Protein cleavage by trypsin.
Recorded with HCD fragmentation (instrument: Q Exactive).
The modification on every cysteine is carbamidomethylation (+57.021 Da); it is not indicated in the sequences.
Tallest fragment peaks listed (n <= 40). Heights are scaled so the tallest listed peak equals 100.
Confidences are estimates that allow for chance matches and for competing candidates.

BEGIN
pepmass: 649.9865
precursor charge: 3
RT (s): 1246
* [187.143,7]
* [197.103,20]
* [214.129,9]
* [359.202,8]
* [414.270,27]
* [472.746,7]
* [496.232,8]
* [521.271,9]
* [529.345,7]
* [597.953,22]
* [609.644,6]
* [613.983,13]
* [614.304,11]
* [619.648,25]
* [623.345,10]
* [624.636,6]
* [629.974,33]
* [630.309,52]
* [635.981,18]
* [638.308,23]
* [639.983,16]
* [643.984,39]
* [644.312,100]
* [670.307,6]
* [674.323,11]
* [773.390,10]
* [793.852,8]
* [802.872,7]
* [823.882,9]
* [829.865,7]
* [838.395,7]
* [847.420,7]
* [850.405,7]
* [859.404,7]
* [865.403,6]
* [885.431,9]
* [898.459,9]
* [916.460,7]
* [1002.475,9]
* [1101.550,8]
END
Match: GRAPCAGPSREEELAAVR with a sodium ion in place of a proton (+21.982 Da); the site is not settled, probability 40%
Precursor neutral mass: 1946.938 Da
Peak assignments: {"b2-17": 197.103, "b2": 214.129, "y5": 529.345, "parent-18^3": 643.984, "parent-17^3": 644.312, "b7": 670.307, "b15-17^2": 793.852, "y15-17^2": 823.882, "y16-17^2": 859.404}